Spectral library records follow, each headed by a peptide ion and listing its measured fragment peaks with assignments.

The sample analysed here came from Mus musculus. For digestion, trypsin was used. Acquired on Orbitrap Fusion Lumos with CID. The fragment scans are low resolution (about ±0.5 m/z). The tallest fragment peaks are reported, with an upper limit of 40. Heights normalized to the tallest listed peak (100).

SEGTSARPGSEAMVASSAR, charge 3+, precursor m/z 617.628
260.16 ... 21%, 358.08 ... 55%
375.20 ... 23% <b4>, 420.27 ... 27% <y4>
443.11 ... 21%, 447.25 ... 22%
471.11 ... 14%, 488.68 ... 27%
490.29 ... 20%, 491.22 ... 46% <y5>
492.28 ... 13% <y5 M+1>, 502.25 ... 27%
511.27 ... 30%, 512.40 ... 41%
515.42 ... 13%, 561.40 ... 16%
566.37 ... 13%, 578.00 ... 19%
581.74 ... 17% <y12++>, 586.48 ... 15%
590.30 ... 32% <y6>, 592.48 ... 15%
599.34 ... 48%, 600.34 ... 62%
601.20 ... 21%, 605.86 ... 27%
608.42 ... 58%, 609.43 ... 100%
631.41 ... 24% <b13++>, 632.37 ... 15%
660.13 ... 14% <y13++>, 671.87 ... 23% <b14-H2O++>
680.97 ... 47% <b14++>, 695.53 ... 13% <y14++>
716.34 ... 31% <b15++>, 738.96 ... 23% <y15++>
760.28 ... 19% <b16++>, 818.05 ... 73% <y17++>
818.89 ... 27%, 874.45 ... 16%
ID confidence: very strong, 99%